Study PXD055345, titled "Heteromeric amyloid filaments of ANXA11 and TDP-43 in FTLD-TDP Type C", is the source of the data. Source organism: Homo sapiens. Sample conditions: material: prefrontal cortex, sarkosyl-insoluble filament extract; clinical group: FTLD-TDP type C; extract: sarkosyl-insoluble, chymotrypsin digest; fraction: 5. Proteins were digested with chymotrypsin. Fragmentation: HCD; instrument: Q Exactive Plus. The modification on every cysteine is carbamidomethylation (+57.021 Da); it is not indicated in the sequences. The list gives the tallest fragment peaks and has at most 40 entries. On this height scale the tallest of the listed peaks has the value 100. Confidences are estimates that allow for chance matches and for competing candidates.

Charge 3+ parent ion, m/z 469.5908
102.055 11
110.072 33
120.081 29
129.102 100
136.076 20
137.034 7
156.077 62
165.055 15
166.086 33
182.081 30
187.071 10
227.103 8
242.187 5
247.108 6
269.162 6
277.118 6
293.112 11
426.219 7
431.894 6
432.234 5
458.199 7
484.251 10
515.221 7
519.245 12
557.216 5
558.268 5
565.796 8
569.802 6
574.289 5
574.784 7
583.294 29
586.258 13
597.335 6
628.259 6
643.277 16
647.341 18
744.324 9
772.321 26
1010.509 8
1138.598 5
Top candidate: IKKMGDHLTNLH
Assignment confidence: 99%
Competing matches: n/a
Modifications: none | Chemical formula: C61H103N19O17S | Monoisotopic mass: 1405.7500 Da | Mass error: +0.4 ppm | Matched intensity: 34% | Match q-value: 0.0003 | Protein: Ferritin light chain (FTL, P02792) | Measured neutral mass: 1405.751 Da | Termini: one end was not made by the enzyme | Order taken from the database: M4-H7, T9-N10
Peak assignments:
H immonium	110.07
y1	156.08
b2	242.19
y2	269.16
y11 3+	431.89
y4	484.25
y9 2+	519.25
b10 2+	569.80
y10-H2O 2+	574.29
y10-NH3 2+	574.78
y10 2+	583.29
y5	597.34
y11 2+	647.34
b10	1138.60